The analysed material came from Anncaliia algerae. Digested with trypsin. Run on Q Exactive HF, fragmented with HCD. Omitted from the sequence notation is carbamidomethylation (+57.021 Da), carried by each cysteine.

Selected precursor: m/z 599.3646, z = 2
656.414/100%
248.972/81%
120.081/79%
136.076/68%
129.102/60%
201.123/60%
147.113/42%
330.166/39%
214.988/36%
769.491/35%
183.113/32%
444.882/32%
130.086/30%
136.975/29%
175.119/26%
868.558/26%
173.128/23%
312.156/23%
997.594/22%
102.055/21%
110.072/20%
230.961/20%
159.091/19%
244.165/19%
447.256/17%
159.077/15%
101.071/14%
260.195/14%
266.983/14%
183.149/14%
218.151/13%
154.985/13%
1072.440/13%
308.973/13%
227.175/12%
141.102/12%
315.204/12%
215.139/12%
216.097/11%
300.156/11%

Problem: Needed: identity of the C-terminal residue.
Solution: Residue: arginine (R).

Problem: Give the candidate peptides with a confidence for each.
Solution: VTEVLPTGLLR (99%)

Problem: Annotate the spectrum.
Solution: 102.06 immonium E; 173.13 a2+; 175.12 y1+; 183.11 b2-H2O+; 201.12 b2+; 312.16 b3-H2O+; 330.17 b3+; 656.41 y6+; 769.49 y7+; 868.56 y8+; 997.59 y9+